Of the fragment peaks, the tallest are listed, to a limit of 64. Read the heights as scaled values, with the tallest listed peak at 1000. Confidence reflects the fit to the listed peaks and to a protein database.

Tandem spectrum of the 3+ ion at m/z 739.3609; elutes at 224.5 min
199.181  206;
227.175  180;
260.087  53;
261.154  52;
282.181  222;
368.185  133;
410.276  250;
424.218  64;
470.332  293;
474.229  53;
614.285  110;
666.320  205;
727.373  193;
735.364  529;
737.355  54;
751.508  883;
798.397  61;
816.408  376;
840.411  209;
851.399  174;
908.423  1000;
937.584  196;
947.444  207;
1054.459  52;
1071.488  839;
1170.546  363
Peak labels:
- y2, 261.154
- y3, 424.218
- y5, 666.320
- y6, 737.355
- y7, 851.399
- y8, 908.423
- y9, 1071.488
- y10, 1170.546
- b3, 260.087
- b9, 816.408
- b10, 947.444
- y9-17, 1054.459
- b9-18, 798.397
Assignment: SGDTLSAIAMVVYGNANQYNK - secure
Monoisotopic mass: 2215.0579 Da
Protein match: Potassium binding protein Kbp (ygaU, Q88R76)
Organism: Pseudomonas putida
Neutral mass: 2215.061 Da

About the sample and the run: The sample material stems from Pseudomonas putida KT2440. Sample conditions: strain: PaW85 (KT2440 isogenic); material: whole cells; genotype: wild type; medium: M9 glucose + casamino acids; time: mid-log phase. The protease here was trypsin. Spectrometer: LTQ Orbitrap XL.